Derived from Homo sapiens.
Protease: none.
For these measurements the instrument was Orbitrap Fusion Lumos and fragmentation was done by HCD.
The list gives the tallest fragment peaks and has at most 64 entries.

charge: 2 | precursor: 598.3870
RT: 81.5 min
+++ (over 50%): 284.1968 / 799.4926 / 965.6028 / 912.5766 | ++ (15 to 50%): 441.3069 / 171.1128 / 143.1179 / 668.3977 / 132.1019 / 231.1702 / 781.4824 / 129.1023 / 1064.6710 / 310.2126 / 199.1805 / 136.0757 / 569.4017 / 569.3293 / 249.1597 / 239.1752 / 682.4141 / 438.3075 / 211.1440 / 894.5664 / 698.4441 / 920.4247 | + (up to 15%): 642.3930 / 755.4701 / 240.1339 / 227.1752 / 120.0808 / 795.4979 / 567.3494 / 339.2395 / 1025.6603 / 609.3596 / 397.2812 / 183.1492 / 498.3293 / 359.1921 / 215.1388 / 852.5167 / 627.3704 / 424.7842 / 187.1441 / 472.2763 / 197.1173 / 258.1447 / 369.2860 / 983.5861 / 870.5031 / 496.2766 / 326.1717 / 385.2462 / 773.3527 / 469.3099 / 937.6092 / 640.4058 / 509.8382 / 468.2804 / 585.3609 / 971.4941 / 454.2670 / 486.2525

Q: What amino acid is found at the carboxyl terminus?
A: Leucine or isoleucine [L/I].

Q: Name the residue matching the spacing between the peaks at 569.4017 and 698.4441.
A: Spacing 129.0424 -> glutamate (E), residue mass 129.0426.

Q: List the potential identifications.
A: GLLLTEKPIVL (high, 99%)

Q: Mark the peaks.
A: 132.1019 = y1, 143.1179 = a2, 171.1128 = b2, 183.1492 = int PI-CO, 187.1441 = int LT-CO, 199.1805 = int LL-CO, 211.1440 = int PI, 215.1388 = int LT, 227.1752 = int LL, 231.1702 = y2, 240.1339 = int EK-H2O, 258.1447 = int EK, 284.1968 = b3, 310.2126 = int PIV, 339.2395 = int KPI, 359.1921 = int TEK, 369.2860 = a4, 397.2812 = b4, 438.3075 = int KPIV, 441.3069 = y4, 468.2804 = int EKPI, 472.2763 = int LTEK, 498.3293 = b5, 569.4017 = y5, 609.3596 = b6-H2O, 627.3704 = b6, 698.4441 = y6, 755.4701 = b7, 781.4824 = y7-H2O, 799.4926 = y7, 852.5167 = b8, 894.5664 = y8-H2O, 912.5766 = y8, 937.6092 = a9, 965.6028 = b9, 1025.6603 = y9, 1064.6710 = b10

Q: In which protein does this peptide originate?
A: Cytochrome P450 3A7 (CYP3A7, P24462), residues 481 to 491.

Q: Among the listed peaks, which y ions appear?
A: y1, y2, y4, y5, y6, y7, y8 and y9.